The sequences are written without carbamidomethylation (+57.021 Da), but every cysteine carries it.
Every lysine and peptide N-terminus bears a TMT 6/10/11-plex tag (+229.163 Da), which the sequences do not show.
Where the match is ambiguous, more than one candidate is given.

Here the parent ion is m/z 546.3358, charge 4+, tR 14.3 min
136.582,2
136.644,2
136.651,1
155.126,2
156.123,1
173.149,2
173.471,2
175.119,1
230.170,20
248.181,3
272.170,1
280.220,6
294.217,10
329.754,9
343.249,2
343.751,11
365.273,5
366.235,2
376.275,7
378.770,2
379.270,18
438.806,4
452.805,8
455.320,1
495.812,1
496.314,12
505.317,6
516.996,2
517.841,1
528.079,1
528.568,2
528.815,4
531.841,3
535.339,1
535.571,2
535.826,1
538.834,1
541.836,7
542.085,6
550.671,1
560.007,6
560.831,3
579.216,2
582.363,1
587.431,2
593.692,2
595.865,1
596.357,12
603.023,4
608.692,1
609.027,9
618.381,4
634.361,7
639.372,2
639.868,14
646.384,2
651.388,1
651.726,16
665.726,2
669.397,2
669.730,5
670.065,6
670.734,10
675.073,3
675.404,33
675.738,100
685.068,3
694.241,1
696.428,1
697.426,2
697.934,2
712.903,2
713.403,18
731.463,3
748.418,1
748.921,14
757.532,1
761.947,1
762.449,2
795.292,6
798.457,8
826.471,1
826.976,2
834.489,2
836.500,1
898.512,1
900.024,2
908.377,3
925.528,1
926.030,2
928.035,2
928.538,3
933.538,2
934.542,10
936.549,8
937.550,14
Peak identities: {"cleaved tag": 230.17, "b3^2": 379.27, "y8^2": 713.40, "y7^2": 639.87, "y9^2": 748.92, "b7^2": 596.36, "b2^2": 343.75, "b1^2": 294.22, "y10^2": 798.46, "b4^2": 452.81, "precursor-18^4": 541.84, "y3": 634.36, "y1": 376.28, "y2": 505.32, "precursor-17^4": 542.09, "b9^3": 560.01, "b10^3": 603.02, "b6^2": 531.84, "y5^2": 560.83, "b8^3": 517.00, "b1": 587.43, "b3": 757.53}
ID: KVAFSAEKEEK
Assignment confidence: very strong
Modified residues: only the fixed ones
Error: -1.8 ppm
Explained intensity: 35%
From protein: Putative VAMP-associated protein (CTHT_0063680, G0SEG6)
Order taken from the database: S5-A6

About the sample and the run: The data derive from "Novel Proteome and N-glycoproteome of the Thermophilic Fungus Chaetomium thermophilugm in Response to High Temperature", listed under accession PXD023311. Source organism: Thermochaetoides thermophila. Recorded for this sample: strain: CGMCC 3.17990; material: mycelium; medium: CCM medium; time: 3 days growth; temperature: 30, 50 and 55 °C mixed in one TMT set; fraction: 8. The digest was prepared with trypsin. Tandem mass spectra were obtained on Q Exactive Plus by means of HCD fragmentation.